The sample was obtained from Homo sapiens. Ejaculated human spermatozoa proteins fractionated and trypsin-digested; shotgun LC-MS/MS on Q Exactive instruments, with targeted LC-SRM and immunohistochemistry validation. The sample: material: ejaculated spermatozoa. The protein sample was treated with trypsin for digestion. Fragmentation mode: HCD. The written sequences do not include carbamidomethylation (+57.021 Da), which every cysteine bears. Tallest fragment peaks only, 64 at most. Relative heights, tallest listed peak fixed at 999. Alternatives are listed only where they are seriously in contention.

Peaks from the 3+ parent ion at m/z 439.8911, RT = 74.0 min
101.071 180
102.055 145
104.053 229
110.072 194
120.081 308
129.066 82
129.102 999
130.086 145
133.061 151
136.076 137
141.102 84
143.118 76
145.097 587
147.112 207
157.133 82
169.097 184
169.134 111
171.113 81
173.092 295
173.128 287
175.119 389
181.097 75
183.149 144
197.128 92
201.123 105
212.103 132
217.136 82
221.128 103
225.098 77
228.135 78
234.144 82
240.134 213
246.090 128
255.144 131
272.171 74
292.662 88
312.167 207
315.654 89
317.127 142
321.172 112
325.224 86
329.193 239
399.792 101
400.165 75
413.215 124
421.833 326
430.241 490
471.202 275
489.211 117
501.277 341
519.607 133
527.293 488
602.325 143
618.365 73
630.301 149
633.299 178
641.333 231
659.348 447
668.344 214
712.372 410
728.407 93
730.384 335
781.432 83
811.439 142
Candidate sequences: {"TAGGMAVAGTATGPR": 0.99}
Modifications: none
Calculated mass: 1316.6507 Da
Error: +0.6 ppm
Backbone bonds with an ion: 10 of 14
Protein's organism: Homo sapiens
Measured neutral mass: 1316.651 Da
Stretches of unproven order: T1-A2, G3-A6
Peak labels: 175.119 = y1 +R | 272.171 = y2 +P | 329.193 = y3 +G | 430.241 = y4 +T | 501.277 = y5 +A | 602.325 = y6 +T | 659.348 = y7 +G | 730.384 = y8 +A | 173.092 = b2 +TA | 489.211 = b6 | 255.144 = y2-NH3 | 312.167 = y3-NH3 | 413.215 = y4-NH3 | 292.662 = y6-H2O 2+ | 641.333 = y7-H2O | 321.172 = y7-H2O 2+ | 712.372 = y8-H2O | 811.439 = y9-H2O | 212.103 = b3-H2O | 400.165 = b5-H2O | 471.202 = b6-H2O | 145.097 = a2 | 101.071 = internal AG-CO | 129.066 = internal AG | 143.118 = internal AV-CO | 171.113 = internal AV | 228.135 = internal VAG | 246.090 = internal GGM | 317.127 = internal AGGM | 104.053 = imm. M